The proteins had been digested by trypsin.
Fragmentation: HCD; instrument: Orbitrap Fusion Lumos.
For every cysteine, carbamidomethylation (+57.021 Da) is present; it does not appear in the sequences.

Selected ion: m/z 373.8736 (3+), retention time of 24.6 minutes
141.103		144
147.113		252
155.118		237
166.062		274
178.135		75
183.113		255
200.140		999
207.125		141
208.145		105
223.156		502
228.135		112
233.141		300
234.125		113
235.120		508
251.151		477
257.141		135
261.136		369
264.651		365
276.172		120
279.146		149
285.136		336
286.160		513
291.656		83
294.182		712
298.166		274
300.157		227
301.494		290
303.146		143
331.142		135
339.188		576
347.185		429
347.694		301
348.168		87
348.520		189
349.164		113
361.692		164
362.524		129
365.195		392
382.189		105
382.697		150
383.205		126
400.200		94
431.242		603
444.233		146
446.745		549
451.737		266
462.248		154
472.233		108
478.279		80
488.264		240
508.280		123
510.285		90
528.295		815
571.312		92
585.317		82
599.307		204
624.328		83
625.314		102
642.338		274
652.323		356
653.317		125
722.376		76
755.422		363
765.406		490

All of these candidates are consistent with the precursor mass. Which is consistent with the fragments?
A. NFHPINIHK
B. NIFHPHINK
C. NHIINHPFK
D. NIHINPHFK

D; NIHINPHFK. Matched ions (b and y): 1 for A, 3 for B, 8 for C and 11 for D.

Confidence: 0.99
Labelled peaks: 200.140: a2, 528.295: y4, 294.182: y2, 431.242: y3, 446.745: y7++, 347.185: b3-H2O, 365.195: b3, 264.651: y4++, 755.422: y6, 642.338: y5, 298.166: y7+++, 147.113: y1, 462.248: HINP internal, 276.172: y2-H2O, 349.164: NPH internal, 228.135: b2, 382.189: PHF internal, 625.314: y5-NH3, 510.285: y4-H2O, 348.168: b3-NH3, 478.279: b4